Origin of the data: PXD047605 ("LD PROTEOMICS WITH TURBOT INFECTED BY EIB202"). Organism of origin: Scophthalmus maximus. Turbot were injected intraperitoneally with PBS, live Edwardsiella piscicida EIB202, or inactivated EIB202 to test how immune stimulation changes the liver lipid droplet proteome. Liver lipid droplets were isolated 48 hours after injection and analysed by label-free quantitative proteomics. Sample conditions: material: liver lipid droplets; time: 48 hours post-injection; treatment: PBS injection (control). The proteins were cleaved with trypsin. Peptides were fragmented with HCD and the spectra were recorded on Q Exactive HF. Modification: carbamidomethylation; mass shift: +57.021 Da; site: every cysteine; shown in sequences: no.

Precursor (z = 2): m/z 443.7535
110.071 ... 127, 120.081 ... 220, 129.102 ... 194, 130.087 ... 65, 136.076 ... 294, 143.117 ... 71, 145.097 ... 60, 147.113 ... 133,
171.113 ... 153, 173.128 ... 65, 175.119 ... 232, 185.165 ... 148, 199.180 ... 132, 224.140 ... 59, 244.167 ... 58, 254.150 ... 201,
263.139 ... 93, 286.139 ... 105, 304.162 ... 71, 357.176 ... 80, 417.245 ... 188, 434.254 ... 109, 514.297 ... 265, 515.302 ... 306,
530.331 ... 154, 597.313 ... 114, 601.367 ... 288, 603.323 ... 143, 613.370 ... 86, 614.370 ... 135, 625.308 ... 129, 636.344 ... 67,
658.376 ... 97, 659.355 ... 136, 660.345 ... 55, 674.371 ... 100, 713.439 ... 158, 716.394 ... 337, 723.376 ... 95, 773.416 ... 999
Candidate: IGDAIIER (0.99)
Modifications: none
Chemical formula: C38H67N11O13
Calculated monoisotopic mass: 885.4920 Da
Precursor mass error: +0.5 ppm
Explained intensity: 41%
Bond coverage: 7 of 7
Order taken from the database: none
Assignments: y(1) at 175.12, y(2) at 304.16, y(3) at 417.25, y(4) at 530.33, y(5) at 601.37, y(6) at 716.39, y(7) at 773.42, b(2) at 171.11, b(3) at 286.14, b(4) at 357.18, a(2) at 143.12